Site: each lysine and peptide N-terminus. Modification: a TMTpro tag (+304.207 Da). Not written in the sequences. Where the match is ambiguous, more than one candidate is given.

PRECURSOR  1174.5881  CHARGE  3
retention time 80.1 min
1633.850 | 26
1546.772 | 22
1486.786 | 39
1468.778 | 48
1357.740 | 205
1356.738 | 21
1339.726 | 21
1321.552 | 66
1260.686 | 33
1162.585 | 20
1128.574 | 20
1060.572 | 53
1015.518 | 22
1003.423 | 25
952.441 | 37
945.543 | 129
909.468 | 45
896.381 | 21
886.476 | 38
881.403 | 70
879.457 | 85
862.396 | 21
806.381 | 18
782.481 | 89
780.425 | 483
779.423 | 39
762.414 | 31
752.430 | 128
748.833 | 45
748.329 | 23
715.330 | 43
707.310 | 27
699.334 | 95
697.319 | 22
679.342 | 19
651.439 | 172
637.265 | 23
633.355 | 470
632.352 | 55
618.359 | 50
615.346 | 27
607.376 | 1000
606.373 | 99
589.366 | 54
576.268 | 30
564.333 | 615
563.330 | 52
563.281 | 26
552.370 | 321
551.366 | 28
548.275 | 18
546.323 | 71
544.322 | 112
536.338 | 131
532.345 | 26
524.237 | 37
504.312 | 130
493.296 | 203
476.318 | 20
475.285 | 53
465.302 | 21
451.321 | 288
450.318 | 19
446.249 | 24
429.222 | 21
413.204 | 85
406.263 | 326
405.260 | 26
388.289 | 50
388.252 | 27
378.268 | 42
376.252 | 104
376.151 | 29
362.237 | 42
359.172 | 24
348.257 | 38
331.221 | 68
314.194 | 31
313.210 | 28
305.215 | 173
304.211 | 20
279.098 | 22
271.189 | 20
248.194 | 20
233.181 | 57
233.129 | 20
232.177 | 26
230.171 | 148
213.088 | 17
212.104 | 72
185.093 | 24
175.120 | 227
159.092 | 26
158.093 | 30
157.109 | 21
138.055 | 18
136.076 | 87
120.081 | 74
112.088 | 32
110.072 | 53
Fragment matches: 112.088 -> R-NH3 immonium; 120.081 -> F immonium; 157.109 -> y1-H2O; 158.093 -> y1-NH3; 159.092 -> W immonium; 175.120 -> y1; 305.215 -> whole tag; 544.322 -> y4; 679.342 -> b3; 881.403 -> b5; 886.476 -> y7; 952.441 -> b6; 1015.518 -> y8; 1162.585 -> y9; 1546.772 -> y12
Match: MNESDAWFEEKQQQFENLDQQLR [very likely]
Mods: only the fixed ones
Chemical formula: C141[13C]14H235N37[15N]4O50S
Share of listed intensity explained: 11%
Cleavages seen: 9 of 22
From protein: Sorting nexin-2 (Snx2, Q9CWK8)
Protein positions: 299-321
Species: Mus musculus
Residues whose order the peaks leave open: M1-E3, S4-D5, W7-K11, N17-D19, Q20-L22

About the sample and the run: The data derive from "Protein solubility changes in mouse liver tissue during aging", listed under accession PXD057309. Taxonomy: Mus musculus. The study examines how protein solubility changes in mouse liver with age, profiling soluble and insoluble (insolubilome) protein fractions. Liver tissue fractions from mice of different ages were TMT 18-plex labelled, pooled and fractionated, so each run holds all conditions. Recorded for this sample: run type: fraction series; material: liver; fraction: 40. The digest was prepared with trypsin. Data were collected with HCD fragmentation on Orbitrap Exploris 480.